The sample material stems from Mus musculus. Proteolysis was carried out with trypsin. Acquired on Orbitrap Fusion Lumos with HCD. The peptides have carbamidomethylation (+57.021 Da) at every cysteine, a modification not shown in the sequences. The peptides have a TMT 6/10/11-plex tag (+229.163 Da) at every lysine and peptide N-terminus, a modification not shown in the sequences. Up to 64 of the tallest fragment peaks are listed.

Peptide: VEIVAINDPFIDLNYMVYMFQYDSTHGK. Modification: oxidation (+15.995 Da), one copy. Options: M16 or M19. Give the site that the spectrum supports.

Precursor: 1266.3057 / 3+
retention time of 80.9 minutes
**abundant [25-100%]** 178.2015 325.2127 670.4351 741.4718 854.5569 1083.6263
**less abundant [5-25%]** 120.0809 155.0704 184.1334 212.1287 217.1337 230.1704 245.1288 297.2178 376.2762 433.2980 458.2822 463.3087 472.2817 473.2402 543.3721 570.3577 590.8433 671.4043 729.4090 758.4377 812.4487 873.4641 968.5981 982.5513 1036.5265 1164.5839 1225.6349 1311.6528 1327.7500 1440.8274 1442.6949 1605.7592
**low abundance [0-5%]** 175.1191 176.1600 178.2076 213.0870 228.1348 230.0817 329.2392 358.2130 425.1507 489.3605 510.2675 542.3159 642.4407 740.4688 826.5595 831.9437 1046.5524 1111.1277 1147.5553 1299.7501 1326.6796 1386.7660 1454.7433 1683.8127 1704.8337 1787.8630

Compatible with y(10) at 1442.6949, y(11) at 1605.7592 and y(12) at 1704.8337: M16. Not compatible: M19. M16 carries the modification: VEIVAINDPFIDLNYM[Oxidation]VYMFQYDSTHGK.

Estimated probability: 0.99
Ion assignments:
1083.6263 → b(8)
741.4718 → b(5)
670.4351 → b(4)
854.5569 → b(6)
433.2980 → y(2)
230.1704 → cleaved tag
758.4377 → y(5)
570.3577 → y(3)
376.2762 → y(1)
1311.6528 → y(9)
458.2822 → b(2)
473.2402 → int. DPFI
1605.7592 → y(11)
1036.5265 → y(7)
1442.6949 → y(10)
968.5981 → b(7)
1327.7500 → b(10)
120.0809 → imm F
1164.5839 → y(8)
671.4043 → y(4)
245.1288 → int. PF
543.3721 → a(3)
873.4641 → y(6)
217.1337 → int. PF-28
1440.8274 → b(11)
1147.5553 → y(8)-17
228.1348 → int. IN
213.0870 → int. DP
1299.7501 → a(10)
826.5595 → a(6)
1704.8337 → y(12)
329.2392 → b(1)
358.2130 → int. PFI
1787.8630 → y(13)-64
642.4407 → a(4)
425.1507 → int. NYM[Oxidation]